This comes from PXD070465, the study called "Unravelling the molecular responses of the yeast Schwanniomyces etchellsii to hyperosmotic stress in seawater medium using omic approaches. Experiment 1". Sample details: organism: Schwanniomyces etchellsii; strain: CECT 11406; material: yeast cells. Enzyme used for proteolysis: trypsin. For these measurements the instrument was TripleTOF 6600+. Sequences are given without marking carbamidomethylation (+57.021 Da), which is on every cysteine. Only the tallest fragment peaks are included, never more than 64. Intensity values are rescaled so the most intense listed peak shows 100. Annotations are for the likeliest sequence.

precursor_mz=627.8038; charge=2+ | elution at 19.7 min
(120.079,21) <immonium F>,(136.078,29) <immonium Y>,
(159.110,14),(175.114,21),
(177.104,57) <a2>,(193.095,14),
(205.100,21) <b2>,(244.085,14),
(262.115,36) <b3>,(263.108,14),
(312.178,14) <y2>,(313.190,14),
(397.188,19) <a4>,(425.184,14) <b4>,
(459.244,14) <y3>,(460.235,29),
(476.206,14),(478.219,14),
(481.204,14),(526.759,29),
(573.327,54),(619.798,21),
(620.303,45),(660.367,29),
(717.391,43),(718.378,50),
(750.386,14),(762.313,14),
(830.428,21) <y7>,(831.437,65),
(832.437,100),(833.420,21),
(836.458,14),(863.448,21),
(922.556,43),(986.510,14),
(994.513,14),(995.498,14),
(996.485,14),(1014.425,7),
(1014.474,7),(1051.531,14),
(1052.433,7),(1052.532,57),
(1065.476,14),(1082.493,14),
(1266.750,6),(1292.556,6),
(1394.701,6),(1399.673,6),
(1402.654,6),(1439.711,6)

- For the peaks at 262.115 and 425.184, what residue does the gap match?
  The residue matching the gap of 163.069 is tyrosine (Y), residue mass 163.063.

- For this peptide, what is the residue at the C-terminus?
  R (arginine).

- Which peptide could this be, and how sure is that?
  GFGYNGSIFHR [0.99]

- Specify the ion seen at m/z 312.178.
  Ion: y2. m/z: 312.178. Corresponds to the last 2 residues (HR), charge 1+.

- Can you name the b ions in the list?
  b2, b3 and b4.